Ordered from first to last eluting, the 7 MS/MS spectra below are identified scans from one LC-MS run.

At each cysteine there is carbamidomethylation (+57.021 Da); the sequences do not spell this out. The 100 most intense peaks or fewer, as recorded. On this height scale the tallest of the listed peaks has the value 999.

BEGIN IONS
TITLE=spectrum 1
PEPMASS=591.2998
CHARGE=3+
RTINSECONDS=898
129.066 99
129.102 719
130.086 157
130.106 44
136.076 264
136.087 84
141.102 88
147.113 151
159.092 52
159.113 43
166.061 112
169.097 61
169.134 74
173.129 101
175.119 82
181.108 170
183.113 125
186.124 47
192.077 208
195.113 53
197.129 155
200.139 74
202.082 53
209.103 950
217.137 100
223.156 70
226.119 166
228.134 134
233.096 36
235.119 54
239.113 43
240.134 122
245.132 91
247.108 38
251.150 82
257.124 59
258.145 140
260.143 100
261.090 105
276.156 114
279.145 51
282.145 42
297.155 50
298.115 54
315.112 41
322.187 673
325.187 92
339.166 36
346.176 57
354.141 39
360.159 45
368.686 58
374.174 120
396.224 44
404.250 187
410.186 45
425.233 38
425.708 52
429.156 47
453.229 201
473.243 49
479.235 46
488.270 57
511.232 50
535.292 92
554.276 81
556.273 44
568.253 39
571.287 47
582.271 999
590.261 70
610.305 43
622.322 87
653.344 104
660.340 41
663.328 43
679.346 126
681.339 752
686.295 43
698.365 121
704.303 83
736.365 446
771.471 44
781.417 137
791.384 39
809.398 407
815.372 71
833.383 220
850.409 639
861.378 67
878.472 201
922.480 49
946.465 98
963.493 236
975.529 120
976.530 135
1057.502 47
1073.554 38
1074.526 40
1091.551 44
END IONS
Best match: AHIMEVQINGGSMKEK
Confidence in the match: 99%
Backbone bonds with an ion: 14 of 15
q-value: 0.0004
Stretches of unproven order: A1-H2
Peak assignments:
- b5+, 582.271
- b2+, 209.103
- b6+, 681.339
- y1-H2O+, 129.102
- b3+, 322.187
- y8+, 850.409
- y7+, 736.365
- b7+, 809.398
- y9+, 963.493
- y8-NH3+, 833.383
- b4+, 453.229
- y3+, 404.250
- a2+, 181.108
- y1-NH3+, 130.086
- y1+, 147.113
- y2-H2O+, 258.145
- internal VQ, 228.134
- y6+, 679.346
- internal IME, 374.174
- y2+, 276.156
- internal ME, 261.090
- a6+, 653.344
- internal IM-CO, 217.137
- internal MK, 260.143
- y9-NH3+, 946.465
- y4+, 535.292
- internal IM, 245.132
- y5+, 622.322
- internal HI, 251.150
- a5+, 554.276
- internal VQ-CO, 200.139
- internal HI-CO, 223.156
- y7++, 368.686
- internal GGS, 202.082
- y8++, 425.708
- internal HIME, 511.232
- y9-H2O++, 473.243
- b8+, 922.480
- internal MEV, 360.159
- y1-H2O+ M+1, 130.106
- y10+, 1091.551
- b6-H2O+, 663.328
- y12++, 660.340
- y10-NH3+, 1074.526
- b7-H2O+, 791.384
- a4+, 425.233
- internal ME-CO, 233.096

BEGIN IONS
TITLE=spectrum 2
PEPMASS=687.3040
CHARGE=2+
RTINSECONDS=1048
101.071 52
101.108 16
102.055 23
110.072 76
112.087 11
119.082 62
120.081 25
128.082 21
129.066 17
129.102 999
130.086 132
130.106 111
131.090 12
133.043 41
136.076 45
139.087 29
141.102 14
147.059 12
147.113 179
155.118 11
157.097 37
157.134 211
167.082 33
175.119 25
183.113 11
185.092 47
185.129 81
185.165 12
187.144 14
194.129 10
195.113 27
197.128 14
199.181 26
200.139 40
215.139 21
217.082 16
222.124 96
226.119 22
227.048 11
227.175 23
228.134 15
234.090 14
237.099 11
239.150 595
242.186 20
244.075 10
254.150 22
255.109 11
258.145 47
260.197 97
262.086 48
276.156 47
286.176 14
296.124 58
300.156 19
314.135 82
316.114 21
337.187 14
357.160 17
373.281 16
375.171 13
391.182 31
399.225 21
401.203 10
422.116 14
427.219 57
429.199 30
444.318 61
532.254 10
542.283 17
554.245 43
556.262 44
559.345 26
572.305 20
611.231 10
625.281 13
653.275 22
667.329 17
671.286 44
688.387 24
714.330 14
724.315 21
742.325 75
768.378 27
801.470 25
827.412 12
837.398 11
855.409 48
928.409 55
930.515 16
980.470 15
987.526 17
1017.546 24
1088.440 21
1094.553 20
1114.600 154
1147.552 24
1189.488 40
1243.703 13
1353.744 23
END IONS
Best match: AITCCTLYDEK
Confidence in the match: 99%
Backbone bonds with an ion: 9 of 10
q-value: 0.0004
Stretches of unproven order: A1-I2
Peak assignments:
- y1-H2O+, 129.102
- a2+, 157.134
- y1+, 147.113
- y1-NH3+, 130.086
- y1-H2O+ M+1, 130.106
- b2+, 185.129
- y7+, 928.409
- y2-H2O+, 258.145
- y2+, 276.156
- imm. Y, 136.076
- y4+, 554.245
- imm. C(cam), 133.043
- y9+, 1189.488
- y3+, 391.182
- y6+, 768.378
- imm. E, 102.055
- y8+, 1088.440
- y5+, 667.329
- internal ITC-H2O, 357.160
- imm. K, 101.108
- internal TCC, 422.116
- b3+, 286.176
- internal ITC, 375.171
- y1-NH3+ M+1, 131.090
Looks chimeric with: QKPSEIEDAIIK [z=2] - y2+ 260.197, y3+ 373.281, y4+ 444.318, y5+ 559.345, y6+ 688.387, y7+ 801.470, y8+ 930.515, y9+ 1017.546, y10+ 1114.600

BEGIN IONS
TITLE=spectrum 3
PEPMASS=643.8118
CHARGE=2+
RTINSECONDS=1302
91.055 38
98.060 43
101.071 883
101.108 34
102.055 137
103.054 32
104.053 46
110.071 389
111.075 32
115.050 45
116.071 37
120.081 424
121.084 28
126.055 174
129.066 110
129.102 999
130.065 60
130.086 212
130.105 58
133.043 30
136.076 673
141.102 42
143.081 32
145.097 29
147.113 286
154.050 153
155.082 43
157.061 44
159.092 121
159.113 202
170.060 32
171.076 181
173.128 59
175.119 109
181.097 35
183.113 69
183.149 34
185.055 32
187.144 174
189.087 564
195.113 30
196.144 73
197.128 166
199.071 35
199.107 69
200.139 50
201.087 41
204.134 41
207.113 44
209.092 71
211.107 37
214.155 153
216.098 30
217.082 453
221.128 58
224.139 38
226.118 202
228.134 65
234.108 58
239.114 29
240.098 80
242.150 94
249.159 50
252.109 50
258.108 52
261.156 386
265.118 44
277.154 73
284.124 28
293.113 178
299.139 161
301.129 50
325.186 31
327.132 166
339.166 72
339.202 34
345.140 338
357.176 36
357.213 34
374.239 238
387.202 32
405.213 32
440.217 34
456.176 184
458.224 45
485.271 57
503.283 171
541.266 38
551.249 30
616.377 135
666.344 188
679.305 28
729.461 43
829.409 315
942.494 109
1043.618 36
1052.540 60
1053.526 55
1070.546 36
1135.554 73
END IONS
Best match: SEQIYYELNK
Confidence in the match: 90%
Backbone bonds with an ion: 8 of 9
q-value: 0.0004
Stretches of unproven order: S1-E2
Peak assignments:
- y1-H2O+, 129.102
- imm. Q, 101.071
- imm. Y, 136.076
- a2+, 189.087
- b2+, 217.082
- y2+, 261.156
- b3+, 345.140
- y6+, 829.409
- y1+, 147.113
- y3+, 374.239
- y1-NH3+, 130.086
- y5+, 666.344
- internal YYE, 456.176
- y4+, 503.283
- b3-H2O+, 327.132
- imm. E, 102.055
- y7+, 942.494
- internal ELN-H2O, 339.166
- y8-H2O+, 1052.540
- y1-H2O+ M+1, 130.105
- y4-H2O+, 485.271
- y8-NH3+, 1053.526
- b4+, 458.224
- internal ELN, 357.176
- y8+, 1070.546
- b2-H2O+, 199.071
- b4-H2O+, 440.217
- y3-NH3+, 357.213
- imm. K, 101.108
- internal QIY, 405.213

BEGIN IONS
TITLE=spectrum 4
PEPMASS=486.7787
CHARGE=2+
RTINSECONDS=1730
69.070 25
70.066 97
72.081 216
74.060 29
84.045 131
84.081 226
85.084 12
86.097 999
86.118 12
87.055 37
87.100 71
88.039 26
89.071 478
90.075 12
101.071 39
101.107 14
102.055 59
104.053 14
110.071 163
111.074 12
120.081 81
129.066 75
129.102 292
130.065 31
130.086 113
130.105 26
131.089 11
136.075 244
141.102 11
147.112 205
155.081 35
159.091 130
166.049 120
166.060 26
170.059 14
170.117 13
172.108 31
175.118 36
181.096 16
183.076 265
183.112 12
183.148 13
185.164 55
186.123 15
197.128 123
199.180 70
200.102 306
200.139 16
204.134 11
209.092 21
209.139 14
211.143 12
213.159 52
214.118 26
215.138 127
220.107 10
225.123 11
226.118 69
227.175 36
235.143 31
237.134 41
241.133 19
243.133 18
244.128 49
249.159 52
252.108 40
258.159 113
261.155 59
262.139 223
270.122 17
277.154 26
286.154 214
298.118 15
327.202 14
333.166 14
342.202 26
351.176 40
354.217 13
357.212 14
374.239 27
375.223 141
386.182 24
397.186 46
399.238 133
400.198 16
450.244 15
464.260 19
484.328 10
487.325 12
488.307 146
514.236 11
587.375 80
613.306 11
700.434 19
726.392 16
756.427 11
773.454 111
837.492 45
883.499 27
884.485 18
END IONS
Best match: AQWVLIDK
Confidence in the match: 98%
Backbone bonds with an ion: 5 of 7
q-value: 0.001
Stretches of unproven order: A1-Q2, V4-L5
Peak assignments:
- imm. L/I, 86.097
- b2+, 200.102
- y1-H2O+, 129.102
- b2-NH3+, 183.076
- imm. K-NH3, 84.081
- y2+, 262.139
- imm. V, 72.081
- internal WV, 286.154
- y1+, 147.112
- y3+, 375.223
- internal WVL, 399.238
- imm. Q-NH3, 84.045
- imm. W, 159.091
- internal WV-CO, 258.159
- y1-NH3+, 130.086
- y6+, 773.454
- y5+, 587.375
- imm. L/I M+1, 87.100
- internal LI-CO, 199.180
- internal VL-CO, 185.164
- internal VL, 213.159
- y2-H2O+, 244.128
- imm. Q, 101.071
- internal LI, 227.175
- a2+, 172.108
- y7-H2O+, 883.499
- internal LID, 342.202
- imm. D, 88.039
- y1-H2O+ M+1, 130.105
- b3+, 386.182
- y7-NH3+, 884.485
- y3-H2O+, 357.212
- imm. K, 101.107
- imm. K-NH3 M+1, 85.084
- y1-NH3+ M+1, 131.089
- y6-NH3+, 756.427

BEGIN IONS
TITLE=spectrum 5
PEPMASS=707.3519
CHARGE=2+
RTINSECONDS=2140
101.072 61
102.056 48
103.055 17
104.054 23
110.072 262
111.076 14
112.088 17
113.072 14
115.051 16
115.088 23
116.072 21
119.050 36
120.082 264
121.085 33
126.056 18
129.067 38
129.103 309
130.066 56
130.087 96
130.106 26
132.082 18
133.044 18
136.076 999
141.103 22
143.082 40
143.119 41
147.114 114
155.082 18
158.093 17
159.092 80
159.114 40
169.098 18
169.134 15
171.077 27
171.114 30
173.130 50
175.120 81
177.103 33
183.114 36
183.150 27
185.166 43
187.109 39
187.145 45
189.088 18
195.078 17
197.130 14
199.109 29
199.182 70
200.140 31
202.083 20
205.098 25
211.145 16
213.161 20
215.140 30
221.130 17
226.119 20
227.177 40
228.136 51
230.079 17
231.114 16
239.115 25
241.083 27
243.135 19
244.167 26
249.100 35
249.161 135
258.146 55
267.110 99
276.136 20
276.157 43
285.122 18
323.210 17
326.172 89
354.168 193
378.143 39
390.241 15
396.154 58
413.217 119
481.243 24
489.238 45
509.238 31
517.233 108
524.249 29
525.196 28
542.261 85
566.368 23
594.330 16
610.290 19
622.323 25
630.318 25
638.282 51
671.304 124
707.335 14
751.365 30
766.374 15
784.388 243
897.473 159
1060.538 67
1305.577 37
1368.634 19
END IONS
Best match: [Gln->pyro-Glu]-QEIYLLEEHEK
Confidence in the match: 90%
Backbone bonds with an ion: 9 of 10
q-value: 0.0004
Stretches of unproven order: Q1-E2
Peak assignments:
- imm. Y, 136.076
- y1-H2O+, 129.103
- imm. H, 110.072
- y6+, 784.388
- b3+, 354.168
- y7+, 897.473
- y5+, 671.304
- y3+, 413.217
- y1+, 147.114
- b4+, 517.233
- internal EH, 267.110
- y1-NH3+, 130.087
- a3+, 326.172
- y4+, 542.261
- internal LL-CO, 199.182
- y8+, 1060.538
- imm. Q, 101.072
- internal EEH, 396.154
- y2-H2O+, 258.146
- imm. E, 102.056
- a4+, 489.238
- y2+, 276.157
- internal LL, 227.177
- internal EEH-H2O, 378.143
- internal EH-H2O, 249.100
- internal LEEH, 509.238
- internal EI-CO, 215.140
- y4-H2O+, 524.249
- internal EEHE, 525.196
- b2+, 241.083
- y1-H2O+ M+1, 130.106
- b5+, 630.318
- internal EH-CO, 239.115
- internal EI, 243.135
- internal IYL, 390.241
- y6-H2O+, 766.374
- imm. H M+1, 111.076

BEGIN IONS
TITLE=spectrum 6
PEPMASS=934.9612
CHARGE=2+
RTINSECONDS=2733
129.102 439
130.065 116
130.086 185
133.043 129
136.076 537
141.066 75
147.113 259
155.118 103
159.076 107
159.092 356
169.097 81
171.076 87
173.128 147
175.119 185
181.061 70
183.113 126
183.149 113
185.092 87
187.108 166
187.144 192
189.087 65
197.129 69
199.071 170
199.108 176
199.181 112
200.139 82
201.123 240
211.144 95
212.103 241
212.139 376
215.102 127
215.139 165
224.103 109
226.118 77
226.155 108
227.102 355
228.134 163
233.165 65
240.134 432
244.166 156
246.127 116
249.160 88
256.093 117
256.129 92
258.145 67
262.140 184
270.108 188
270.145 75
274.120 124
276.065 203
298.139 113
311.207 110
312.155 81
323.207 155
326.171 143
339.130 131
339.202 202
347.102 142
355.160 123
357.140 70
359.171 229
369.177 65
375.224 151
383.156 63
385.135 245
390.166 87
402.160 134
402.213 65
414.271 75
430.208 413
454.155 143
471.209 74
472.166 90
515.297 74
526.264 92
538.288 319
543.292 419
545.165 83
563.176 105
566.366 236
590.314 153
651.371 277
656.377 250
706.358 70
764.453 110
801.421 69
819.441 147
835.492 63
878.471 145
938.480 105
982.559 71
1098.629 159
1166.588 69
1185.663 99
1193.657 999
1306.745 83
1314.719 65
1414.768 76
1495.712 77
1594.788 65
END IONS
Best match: ESADCIPNFAIIYLDK
Confidence in the match: 99%
Backbone bonds with an ion: 10 of 15
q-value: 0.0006
Stretches of unproven order: E1-C5, P7-N8
Peak assignments:
- y10+, 1193.657
- imm. Y, 136.076
- y1-H2O+, 129.102
- internal PNFAI, 543.292
- internal PNFA, 430.208
- y4+, 538.288
- y5+, 651.371
- y1+, 147.113
- internal PNFAII, 656.377
- b4-H2O+, 385.135
- internal PNF, 359.171
- b3-H2O+, 270.108
- y1-NH3+, 130.086
- y2+, 262.140
- b2-H2O+, 199.071
- y3+, 375.224
- internal ADC, 347.102
- imm. C(cam), 133.043
- y6+, 764.453
- b5+, 563.176
- y11+, 1306.745
- b5-H2O+, 545.165
- y8+, 982.559
- a2+, 189.087
- y7+, 835.492

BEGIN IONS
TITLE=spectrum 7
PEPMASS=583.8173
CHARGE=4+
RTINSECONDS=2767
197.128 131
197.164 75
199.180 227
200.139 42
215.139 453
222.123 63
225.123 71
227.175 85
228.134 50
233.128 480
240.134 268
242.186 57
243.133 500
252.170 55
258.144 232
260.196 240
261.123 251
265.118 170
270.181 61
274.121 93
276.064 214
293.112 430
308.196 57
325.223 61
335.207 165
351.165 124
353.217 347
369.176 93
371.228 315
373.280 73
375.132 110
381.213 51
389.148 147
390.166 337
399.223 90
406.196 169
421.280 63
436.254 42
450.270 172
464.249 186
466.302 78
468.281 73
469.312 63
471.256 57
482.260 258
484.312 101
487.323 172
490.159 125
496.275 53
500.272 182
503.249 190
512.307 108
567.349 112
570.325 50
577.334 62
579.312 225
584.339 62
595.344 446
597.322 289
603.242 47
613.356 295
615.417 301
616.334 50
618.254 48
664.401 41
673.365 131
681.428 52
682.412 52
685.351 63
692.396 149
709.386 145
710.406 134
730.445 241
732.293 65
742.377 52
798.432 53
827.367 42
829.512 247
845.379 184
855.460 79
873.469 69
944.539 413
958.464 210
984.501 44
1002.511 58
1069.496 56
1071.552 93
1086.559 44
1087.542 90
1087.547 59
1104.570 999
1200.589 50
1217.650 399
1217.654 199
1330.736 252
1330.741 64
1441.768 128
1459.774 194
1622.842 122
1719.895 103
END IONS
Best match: EKLELPYELLCDVDKNLLK
Confidence in the match: 99%
Backbone bonds with an ion: 16 of 18
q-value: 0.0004
Stretches of unproven order: E1-K2, L18-K19
Peak assignments:
- y9+, 1104.570
- internal LE, 243.133
- internal PY-CO, 233.128
- internal LE-CO, 215.139
- b5-H2O+, 595.344
- internal YE, 293.112
- y8+, 944.539
- b3-H2O+, 353.217
- internal PYE, 390.166
- b3+, 371.228
- y5+, 615.417
- b5+, 613.356
- b2-H2O+, 240.134
- b4-H2O+, 482.260
- internal PY, 261.123
- y7+, 829.512
- y6+, 730.445
- y2+, 260.196
- b2+, 258.144
- internal LL-CO, 199.180
- p-H2O++++, 579.312
- internal CD, 276.064
- y10+, 1217.654
- y12+, 1459.774
- internal ELPY, 503.249
- b4+, 500.272
- y4+, 487.323
- internal YE-CO, 265.118
- internal YEL, 406.196
- b6-H2O+, 692.396
- internal LCD, 389.148
- b6+, 710.406
- y12-H2O+, 1441.768
- internal CDVD, 490.159
- y13+, 1622.842
- internal CDV, 375.132
- y14+, 1719.895
- internal KLEL, 484.312
- internal LC, 274.121
- internal LL, 227.175
- b7-H2O+, 855.460
- y3+, 373.280
- internal LE-H2O, 225.123
- b7+, 873.469
- y11+, 1330.741
- y4-H2O+, 469.312
- y9-NH3+, 1087.547
- b8+, 1002.511
- y2-H2O+, 242.186
- internal DKNL, 471.256
- a6+, 682.412
- internal NL, 228.134
- internal PYELL, 616.334
- b8-H2O+, 984.501
- y9-H2O+, 1086.559
- internal NL-CO, 200.139

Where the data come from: Derived from Plasmodium falciparum 3D7. Sample details: strain: 3D7; genotype: PfMed31 HA-tagged; treatment: bait: PfMed31-HA. The digest was prepared with trypsin. For these measurements the instrument was Q Exactive.